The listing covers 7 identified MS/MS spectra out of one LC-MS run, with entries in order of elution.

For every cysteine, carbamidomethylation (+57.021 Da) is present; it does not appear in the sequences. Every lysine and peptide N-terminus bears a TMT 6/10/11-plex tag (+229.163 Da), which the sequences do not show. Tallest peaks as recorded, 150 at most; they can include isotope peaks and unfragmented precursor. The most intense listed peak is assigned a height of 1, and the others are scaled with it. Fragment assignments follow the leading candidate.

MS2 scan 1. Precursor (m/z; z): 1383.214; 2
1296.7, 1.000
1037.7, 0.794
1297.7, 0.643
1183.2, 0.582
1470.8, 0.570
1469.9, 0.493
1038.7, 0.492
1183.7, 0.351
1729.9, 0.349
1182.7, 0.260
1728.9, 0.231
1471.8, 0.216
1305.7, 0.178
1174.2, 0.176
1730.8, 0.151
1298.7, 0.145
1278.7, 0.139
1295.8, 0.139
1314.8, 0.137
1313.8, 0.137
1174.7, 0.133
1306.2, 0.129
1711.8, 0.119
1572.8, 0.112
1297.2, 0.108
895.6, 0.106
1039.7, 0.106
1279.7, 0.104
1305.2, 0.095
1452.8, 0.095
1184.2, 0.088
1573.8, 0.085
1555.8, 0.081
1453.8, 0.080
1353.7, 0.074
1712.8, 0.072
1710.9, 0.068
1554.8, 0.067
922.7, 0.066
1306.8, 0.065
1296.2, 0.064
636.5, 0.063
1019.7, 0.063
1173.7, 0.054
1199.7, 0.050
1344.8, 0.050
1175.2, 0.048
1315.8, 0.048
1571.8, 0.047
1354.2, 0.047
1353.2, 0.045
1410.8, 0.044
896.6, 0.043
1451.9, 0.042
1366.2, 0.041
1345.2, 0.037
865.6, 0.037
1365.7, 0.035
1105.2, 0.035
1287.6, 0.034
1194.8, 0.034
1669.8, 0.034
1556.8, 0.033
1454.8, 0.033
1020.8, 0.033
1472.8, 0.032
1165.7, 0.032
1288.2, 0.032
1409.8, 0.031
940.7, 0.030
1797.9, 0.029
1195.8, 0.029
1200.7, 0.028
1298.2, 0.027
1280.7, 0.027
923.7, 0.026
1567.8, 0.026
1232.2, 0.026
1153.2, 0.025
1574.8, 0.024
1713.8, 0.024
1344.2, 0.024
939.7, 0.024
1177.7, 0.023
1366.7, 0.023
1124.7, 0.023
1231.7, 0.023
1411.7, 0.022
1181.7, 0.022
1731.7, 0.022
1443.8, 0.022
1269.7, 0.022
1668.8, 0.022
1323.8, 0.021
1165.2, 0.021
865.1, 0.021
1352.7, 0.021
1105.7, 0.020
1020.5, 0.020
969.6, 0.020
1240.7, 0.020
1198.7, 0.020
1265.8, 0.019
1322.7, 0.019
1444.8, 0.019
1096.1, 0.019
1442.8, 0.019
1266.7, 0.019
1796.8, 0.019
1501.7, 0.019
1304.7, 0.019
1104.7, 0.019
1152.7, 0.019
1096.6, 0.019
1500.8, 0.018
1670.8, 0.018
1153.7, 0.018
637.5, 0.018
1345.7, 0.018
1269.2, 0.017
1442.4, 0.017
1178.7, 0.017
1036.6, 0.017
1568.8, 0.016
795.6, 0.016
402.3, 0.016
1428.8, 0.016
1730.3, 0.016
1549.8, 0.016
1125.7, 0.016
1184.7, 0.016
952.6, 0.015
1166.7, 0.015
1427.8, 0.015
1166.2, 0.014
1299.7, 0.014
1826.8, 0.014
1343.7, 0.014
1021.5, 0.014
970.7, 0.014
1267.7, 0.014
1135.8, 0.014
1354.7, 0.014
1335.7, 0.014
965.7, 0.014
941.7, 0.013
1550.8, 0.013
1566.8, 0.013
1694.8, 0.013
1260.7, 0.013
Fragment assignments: y(16) 2+ (865.1), b(5)-H2O (1019.7), b(5)-H2O iso1 (1020.5), b(5) (1037.7), b(5) iso1 (1038.7), b(6) (1124.7), b(6) iso1 (1125.7), y(10)-NH3 (1177.7), y(10)-NH3 iso1 (1178.7), b(7) (1181.7), y(19) 2+ (1182.7), y(10) (1194.8), y(10) iso1 (1195.8), b(8)-H2O (1278.7), b(8) (1296.7), y(12)-NH3 (1305.7), b(9) (1443.8), b(9) iso1 (1444.8), y(13)-H2O (1451.9), y(13)-NH3 (1452.8), y(13)-NH3 iso1 (1453.8), y(13) (1469.9), b(11)-NH3 (1554.8), b(11)-NH3 iso1 (1555.8), y(14)-NH3 (1567.8), y(14)-NH3 iso1 (1568.8), b(11) (1571.8), b(12) (1668.8), y(16)-H2O (1710.9), y(16)-NH3 (1711.8), y(16)-NH3 iso1 (1712.8), y(16) (1728.9)
Suggested sequence: GDYKDSGDFGAPQPQVQSVRR, 99%
Share of listed intensity explained: 39%
Residues whose order the peaks leave open: G1-D2, Y3-D5, G10-A11, Q13-R21

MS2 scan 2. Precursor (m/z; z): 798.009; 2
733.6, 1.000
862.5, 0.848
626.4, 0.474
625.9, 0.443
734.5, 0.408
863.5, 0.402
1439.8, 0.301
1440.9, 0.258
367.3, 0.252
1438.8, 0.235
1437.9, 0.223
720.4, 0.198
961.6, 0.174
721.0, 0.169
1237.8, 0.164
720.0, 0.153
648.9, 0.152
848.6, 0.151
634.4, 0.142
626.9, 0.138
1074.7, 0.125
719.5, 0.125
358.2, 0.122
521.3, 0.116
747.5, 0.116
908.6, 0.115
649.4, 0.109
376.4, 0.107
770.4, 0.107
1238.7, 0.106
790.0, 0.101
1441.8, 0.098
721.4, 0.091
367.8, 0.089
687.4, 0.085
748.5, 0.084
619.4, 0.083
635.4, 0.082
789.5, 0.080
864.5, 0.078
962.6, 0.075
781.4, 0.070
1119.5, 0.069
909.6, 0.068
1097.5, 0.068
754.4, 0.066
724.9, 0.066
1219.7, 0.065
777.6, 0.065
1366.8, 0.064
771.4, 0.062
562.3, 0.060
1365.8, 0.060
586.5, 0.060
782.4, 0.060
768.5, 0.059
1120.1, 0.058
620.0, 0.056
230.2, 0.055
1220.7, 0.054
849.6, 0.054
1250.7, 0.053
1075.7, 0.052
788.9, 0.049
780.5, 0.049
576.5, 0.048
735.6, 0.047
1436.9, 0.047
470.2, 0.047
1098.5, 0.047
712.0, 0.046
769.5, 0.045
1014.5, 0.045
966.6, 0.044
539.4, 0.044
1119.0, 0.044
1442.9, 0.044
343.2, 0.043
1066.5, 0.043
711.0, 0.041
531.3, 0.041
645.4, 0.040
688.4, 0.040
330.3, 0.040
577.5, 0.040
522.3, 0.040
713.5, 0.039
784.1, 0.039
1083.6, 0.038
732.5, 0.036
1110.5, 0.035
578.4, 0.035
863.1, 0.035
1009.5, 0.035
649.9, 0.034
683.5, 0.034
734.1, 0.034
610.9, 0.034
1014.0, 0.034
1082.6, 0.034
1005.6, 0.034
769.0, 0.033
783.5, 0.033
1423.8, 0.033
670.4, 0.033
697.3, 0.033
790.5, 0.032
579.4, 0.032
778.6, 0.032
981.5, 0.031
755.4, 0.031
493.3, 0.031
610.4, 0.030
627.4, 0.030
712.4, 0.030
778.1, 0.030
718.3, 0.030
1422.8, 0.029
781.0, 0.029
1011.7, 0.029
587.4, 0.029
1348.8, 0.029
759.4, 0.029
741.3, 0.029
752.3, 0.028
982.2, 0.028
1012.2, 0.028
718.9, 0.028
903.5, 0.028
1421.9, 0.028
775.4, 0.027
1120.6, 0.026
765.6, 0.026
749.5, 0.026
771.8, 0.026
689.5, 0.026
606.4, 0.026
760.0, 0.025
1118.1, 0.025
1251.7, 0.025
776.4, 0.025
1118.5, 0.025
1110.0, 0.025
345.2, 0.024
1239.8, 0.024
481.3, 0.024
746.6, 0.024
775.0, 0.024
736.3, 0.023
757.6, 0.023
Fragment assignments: a(1) (330.3), b(1) (358.2), y(1) (376.4), a(2) (493.3), b(2) (521.3), b(2) iso1 (522.3), a(3) (606.4), y(6) 2+ (619.4), b(3) (634.4), a(4) (719.5), y(2) (733.6), b(4) (747.5), precursor-NH3 2+ (790.0), y(3) (848.6), y(3) iso1 (849.6), b(5) (862.5), y(4) (961.6), y(4) iso1 (962.6), y(5) (1074.7), y(5) iso1 (1075.7), y(6) (1237.8), y(6) iso1 (1238.7)
Suggested sequence: QYLLDKK, 99%
Share of listed intensity explained: 30%
Residues whose order the peaks leave open: none

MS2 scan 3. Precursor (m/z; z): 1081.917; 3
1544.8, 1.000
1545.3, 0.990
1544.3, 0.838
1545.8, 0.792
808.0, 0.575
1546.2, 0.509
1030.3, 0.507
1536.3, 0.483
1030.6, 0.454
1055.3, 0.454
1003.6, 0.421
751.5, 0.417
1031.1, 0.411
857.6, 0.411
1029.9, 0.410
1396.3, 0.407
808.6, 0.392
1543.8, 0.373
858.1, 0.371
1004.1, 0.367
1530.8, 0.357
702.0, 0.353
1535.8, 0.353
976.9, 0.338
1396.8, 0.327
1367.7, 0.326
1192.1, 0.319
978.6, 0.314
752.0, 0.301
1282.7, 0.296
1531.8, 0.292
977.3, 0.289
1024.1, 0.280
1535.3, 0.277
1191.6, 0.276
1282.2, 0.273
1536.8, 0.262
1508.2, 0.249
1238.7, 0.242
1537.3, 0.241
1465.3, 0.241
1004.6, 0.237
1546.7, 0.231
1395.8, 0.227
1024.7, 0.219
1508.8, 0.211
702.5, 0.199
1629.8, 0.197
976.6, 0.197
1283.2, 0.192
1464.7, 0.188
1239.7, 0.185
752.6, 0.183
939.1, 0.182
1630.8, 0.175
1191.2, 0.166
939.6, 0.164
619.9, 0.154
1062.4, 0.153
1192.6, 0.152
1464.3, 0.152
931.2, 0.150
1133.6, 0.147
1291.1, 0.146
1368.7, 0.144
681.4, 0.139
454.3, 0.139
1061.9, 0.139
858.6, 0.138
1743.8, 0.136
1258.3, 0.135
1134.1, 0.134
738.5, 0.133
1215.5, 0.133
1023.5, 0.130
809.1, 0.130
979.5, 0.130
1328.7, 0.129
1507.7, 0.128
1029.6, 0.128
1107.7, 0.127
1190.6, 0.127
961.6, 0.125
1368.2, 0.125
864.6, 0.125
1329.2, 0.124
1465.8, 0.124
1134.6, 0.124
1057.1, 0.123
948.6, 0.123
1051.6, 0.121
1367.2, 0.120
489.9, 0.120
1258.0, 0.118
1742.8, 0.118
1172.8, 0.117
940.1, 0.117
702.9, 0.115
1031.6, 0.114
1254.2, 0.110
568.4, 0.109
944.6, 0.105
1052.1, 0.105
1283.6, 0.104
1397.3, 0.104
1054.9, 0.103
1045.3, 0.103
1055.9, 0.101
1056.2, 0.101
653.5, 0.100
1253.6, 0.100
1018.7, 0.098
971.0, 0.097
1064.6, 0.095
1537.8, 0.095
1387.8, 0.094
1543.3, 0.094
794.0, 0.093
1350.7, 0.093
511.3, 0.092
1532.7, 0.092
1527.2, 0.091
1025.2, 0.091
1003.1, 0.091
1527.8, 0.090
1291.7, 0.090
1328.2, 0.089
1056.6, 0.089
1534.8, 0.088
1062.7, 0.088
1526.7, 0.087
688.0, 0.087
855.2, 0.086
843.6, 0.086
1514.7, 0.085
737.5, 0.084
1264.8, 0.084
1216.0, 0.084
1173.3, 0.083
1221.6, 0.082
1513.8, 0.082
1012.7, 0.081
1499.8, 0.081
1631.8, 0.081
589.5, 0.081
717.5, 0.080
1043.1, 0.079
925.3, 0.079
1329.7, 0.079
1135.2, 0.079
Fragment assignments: b(2) (454.3), b(3) (511.3), b(4) (568.4), y(3) (589.5), b(5) (681.4), b(10) 2+ (702.0), y(4) (717.5), b(6) (738.5), b(11) 2+ (751.5), b(12) 2+ (808.0), b(13) 2+ (857.6), y(5) (864.6), b(14) 2+ (939.1), y(22) 3+ (976.9), y(6) (978.6), y(6) iso1 (979.5), b(15) 2+ (1003.6), y(7) (1107.7), b(17) 2+ (1133.6), b(18) 2+ (1190.6), y(8) (1238.7), y(8) iso1 (1239.7), y(17) 2+ (1253.6), y(18) 2+ (1282.2), b(20) 2+ (1328.2), y(20) 2+ (1367.2), y(9) (1367.7), y(21) 2+ (1395.8), y(22) 2+ (1464.3), y(10) (1530.8), y(10) iso1 (1531.8), b(22) 2+ (1535.8), y(11) (1629.8), y(11) iso1 (1630.8), y(12) (1742.8), y(12) iso1 (1743.8)
Suggested sequence: SHGGLGGSYKVIVYEMENFQGKR, 99%
Share of listed intensity explained: 26%
Residues whose order the peaks leave open: G7-K10, G21-K22

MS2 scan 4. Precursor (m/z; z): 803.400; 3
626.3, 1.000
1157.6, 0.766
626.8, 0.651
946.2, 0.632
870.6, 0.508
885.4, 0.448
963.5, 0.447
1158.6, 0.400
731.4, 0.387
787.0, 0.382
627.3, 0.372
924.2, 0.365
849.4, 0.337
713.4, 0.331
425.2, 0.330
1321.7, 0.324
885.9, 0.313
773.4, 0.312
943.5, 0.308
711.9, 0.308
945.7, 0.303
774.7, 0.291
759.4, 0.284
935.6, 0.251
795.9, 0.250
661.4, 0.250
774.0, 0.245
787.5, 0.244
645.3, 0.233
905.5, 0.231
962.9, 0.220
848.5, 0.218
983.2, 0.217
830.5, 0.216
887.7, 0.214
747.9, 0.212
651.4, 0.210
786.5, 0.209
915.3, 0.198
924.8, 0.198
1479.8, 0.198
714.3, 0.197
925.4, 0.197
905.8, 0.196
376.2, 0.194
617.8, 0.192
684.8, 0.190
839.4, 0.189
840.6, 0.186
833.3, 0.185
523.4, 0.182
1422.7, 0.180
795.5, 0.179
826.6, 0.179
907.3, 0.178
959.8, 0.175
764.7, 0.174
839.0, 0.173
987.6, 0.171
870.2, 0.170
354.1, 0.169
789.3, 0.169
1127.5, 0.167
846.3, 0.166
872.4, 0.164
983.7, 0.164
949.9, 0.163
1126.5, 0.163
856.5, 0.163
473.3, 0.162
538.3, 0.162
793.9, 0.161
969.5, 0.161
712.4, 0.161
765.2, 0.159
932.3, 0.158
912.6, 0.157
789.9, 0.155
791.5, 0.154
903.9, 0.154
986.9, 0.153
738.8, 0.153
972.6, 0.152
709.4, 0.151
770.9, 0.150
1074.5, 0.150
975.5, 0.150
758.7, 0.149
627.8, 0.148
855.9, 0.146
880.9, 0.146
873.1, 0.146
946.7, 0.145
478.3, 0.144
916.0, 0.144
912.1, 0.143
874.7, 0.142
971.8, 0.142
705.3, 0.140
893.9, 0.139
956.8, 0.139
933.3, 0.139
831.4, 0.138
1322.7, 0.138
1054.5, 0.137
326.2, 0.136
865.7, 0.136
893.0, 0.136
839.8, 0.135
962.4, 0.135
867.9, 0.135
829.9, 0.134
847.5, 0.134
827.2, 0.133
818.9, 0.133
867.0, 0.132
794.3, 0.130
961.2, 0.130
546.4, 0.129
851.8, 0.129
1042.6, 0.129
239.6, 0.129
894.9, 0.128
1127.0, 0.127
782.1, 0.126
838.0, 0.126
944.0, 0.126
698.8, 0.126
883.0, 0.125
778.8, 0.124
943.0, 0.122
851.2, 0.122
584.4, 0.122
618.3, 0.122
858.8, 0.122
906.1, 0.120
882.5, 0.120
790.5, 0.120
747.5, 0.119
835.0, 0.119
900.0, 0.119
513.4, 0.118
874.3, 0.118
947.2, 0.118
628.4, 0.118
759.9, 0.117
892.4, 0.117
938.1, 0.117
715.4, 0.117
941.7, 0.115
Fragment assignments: y(3) (478.3), b(3) (513.4), b(4) (584.4), y(9) 2+ (626.3), b(5) (713.4), b(5) iso1 (714.3), b(6) (826.6), y(13) 2+ (848.5), b(8) (1042.6), b(9) (1157.6), b(9) iso1 (1158.6)
Suggested sequence: GLIAELSEDCPCIQDRFR, 90%
Share of listed intensity explained: 12%
Residues whose order the peaks leave open: G1-I3, S7-E8, C10-D15, R16-R18

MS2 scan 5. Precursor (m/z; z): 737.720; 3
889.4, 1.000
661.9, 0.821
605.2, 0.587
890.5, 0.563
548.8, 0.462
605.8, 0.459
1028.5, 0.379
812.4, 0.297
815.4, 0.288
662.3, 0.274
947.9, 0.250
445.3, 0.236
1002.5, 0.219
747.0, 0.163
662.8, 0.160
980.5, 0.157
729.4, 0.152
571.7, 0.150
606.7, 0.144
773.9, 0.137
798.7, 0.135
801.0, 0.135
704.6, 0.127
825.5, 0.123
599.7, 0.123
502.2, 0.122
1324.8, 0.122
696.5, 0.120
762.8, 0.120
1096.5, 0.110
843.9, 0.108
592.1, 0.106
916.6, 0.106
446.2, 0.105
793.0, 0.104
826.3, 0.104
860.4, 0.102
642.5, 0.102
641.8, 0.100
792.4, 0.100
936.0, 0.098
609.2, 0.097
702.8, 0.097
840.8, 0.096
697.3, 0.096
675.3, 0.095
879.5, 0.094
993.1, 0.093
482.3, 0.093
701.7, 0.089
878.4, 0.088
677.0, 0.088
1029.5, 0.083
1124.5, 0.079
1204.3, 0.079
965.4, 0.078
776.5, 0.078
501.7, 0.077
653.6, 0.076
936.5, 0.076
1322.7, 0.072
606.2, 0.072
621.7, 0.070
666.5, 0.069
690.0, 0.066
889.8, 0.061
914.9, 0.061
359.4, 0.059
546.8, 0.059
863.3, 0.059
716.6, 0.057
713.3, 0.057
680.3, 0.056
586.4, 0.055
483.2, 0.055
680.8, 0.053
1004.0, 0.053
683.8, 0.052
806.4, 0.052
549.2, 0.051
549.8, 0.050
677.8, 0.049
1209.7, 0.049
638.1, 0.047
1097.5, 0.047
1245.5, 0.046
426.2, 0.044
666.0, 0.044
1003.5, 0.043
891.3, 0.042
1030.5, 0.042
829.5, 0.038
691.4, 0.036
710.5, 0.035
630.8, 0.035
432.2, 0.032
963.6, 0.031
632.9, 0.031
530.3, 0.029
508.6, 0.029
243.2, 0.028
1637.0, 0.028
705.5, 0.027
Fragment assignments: y(8) 2+ (445.3), y(9) 2+ (502.2), b(7) 2+ (548.8), b(8) 2+ (605.2), b(9) 2+ (661.9), y(6)-H2O (675.3), b(10)-H2O 2+ (701.7), b(10) 2+ (710.5), y(7) (792.4), b(14)-H2O 2+ (879.5), y(8) (889.4), b(15)-H2O 2+ (936.5), b(6) (965.4), y(9) (1002.5), y(9) iso1 (1003.5), b(7) (1096.5), b(7) iso1 (1097.5), b(8) (1209.7), b(9) (1322.7)
Suggested sequence: LAM[Oxidation]QEFMILPVGAENFR, 90%
Share of listed intensity explained: 33%
Residues whose order the peaks leave open: L1-F6, V11-R17

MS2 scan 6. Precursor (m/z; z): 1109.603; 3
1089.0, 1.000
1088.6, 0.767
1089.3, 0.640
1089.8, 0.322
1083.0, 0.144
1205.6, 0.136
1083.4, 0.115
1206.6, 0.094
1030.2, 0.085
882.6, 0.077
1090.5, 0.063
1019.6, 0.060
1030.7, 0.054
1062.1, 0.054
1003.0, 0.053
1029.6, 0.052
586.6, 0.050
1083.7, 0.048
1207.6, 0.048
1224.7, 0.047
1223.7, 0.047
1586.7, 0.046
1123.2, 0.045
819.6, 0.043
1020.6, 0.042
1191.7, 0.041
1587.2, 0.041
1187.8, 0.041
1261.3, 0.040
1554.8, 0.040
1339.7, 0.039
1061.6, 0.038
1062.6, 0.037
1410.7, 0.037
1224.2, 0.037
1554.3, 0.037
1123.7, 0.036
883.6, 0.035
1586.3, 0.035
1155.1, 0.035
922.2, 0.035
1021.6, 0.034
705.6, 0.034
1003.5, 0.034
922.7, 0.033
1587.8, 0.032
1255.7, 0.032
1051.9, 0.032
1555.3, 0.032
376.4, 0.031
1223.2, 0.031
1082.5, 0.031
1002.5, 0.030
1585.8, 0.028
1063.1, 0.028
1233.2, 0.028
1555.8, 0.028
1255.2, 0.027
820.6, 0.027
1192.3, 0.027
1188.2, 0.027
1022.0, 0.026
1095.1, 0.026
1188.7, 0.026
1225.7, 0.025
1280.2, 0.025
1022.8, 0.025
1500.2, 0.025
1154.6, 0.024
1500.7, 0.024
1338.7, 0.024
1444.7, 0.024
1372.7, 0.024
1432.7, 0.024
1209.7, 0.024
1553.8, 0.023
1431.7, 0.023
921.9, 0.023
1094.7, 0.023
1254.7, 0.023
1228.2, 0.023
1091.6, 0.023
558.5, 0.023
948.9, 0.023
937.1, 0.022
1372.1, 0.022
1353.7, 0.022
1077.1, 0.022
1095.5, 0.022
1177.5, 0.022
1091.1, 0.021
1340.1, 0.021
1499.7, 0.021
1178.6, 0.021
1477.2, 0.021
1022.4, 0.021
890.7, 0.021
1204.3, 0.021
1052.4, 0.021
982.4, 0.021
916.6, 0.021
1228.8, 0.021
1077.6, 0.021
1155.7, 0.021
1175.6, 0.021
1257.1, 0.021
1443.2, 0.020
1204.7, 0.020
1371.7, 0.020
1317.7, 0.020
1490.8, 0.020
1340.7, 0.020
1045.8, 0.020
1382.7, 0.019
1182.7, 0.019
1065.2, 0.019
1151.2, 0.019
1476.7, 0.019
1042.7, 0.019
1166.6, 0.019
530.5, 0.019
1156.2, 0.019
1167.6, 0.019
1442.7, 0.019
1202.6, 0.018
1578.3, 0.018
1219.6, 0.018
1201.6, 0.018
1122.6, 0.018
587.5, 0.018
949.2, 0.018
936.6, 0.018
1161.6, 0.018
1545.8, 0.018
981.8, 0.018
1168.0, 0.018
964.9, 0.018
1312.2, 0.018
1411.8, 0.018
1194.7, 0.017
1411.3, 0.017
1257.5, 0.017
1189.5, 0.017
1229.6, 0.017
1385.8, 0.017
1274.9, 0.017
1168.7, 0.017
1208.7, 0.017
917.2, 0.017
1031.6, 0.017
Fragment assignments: y(1) (376.4), b(3) (558.5), y(3) (586.6), y(3) iso1 (587.5), b(5) (819.6), y(6) (882.6), y(6) iso1 (883.6), b(6) (890.7), b(7) (1019.6), b(7) iso1 (1020.6), b(9) (1205.6), b(9) iso1 (1206.6), y(20) 2+ (1254.7), b(11) (1431.7), b(11) iso1 (1432.7)
Suggested sequence: TLNFNAEGEPELLM[Oxidation]LANWRPAQPLK, 90%
Share of listed intensity explained: 10%
Residues whose order the peaks leave open: T1-N3, F4-N5, G8-E9, P10-E11, L12-R19, P20-Q22, P23-L24

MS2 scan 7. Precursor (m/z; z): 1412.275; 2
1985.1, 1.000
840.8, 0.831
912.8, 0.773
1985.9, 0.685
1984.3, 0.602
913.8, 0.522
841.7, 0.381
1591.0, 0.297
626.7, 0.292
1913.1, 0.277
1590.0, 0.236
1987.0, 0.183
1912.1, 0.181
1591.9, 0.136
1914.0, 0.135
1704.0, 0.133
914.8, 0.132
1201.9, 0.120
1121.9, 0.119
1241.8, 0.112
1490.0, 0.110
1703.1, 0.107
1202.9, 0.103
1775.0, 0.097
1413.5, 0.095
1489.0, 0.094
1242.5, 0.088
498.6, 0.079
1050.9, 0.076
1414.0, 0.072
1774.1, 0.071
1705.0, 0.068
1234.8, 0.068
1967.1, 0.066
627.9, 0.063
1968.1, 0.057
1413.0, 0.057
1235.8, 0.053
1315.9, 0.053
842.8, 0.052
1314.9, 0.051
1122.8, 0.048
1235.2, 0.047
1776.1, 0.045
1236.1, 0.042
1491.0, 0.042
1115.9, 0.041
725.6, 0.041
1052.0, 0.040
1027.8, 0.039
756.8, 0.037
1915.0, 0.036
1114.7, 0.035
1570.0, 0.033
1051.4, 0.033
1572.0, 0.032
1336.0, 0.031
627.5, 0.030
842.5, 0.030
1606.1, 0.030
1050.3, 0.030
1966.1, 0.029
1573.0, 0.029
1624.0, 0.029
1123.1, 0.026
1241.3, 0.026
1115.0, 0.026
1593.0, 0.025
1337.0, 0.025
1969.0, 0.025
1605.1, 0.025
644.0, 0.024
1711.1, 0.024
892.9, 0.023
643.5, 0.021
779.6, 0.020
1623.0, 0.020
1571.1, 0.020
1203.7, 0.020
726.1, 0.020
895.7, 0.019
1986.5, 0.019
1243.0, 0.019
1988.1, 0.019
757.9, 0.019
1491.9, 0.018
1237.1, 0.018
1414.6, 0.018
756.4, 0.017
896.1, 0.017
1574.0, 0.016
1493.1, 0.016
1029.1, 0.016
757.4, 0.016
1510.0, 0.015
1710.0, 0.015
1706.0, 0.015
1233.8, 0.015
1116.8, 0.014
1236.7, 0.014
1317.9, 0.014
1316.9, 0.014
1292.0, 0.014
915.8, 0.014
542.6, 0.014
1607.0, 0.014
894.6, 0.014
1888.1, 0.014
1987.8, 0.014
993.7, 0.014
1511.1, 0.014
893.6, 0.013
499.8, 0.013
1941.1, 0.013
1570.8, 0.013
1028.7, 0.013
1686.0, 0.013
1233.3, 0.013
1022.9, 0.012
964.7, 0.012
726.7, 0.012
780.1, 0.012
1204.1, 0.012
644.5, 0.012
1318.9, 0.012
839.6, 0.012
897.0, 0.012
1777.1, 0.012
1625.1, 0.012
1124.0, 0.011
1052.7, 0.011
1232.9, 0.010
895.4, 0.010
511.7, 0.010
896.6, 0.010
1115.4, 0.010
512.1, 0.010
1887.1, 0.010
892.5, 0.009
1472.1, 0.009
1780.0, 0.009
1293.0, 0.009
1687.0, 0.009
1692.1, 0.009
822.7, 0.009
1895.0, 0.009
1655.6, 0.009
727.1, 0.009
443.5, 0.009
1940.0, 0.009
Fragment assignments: b(4) (626.7), y(6) (643.5), b(5) (725.6), b(6) (840.8), b(6) iso1 (841.7), y(9) (912.8), y(9) iso1 (913.8), y(10) (1027.8), y(10) iso1 (1028.7), y(21) 2+ (1050.3), b(8) (1050.9), y(11) (1114.7), b(9) (1121.9), b(9) iso1 (1122.8), y(12) (1201.9), y(12) iso1 (1202.9), b(10) (1234.8), y(13) (1314.9), b(11) (1336.0), b(11) iso1 (1337.0), y(15) (1489.0), y(16)-H2O (1572.0), y(16) (1590.0), b(14)-H2O (1605.1), b(14)-NH3 (1606.1), b(14)-NH3 iso1 (1607.0), b(14) (1623.0), y(17) (1703.1), y(17) iso1 (1704.0), y(18) (1774.1), b(17) (1912.1), y(20) (1984.3)
Suggested sequence: IPADVDPLAITSSLSSDGVLTVNGPR, 90%
Share of listed intensity explained: 48%
Residues whose order the peaks leave open: I1-D4, P7-L8, G18-L20, T21-R26

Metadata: The study's record names Homo sapiens and Bos taurus. Recorded for this sample: material: eye lens; extract: tryptic peptides, high-pH reversed-phase fraction; fraction: 4. Proteolysis: trypsin. Data were collected with CID fragmentation on Orbitrap Fusion Lumos. Expect fragment mass errors of up to 0.5 m/z.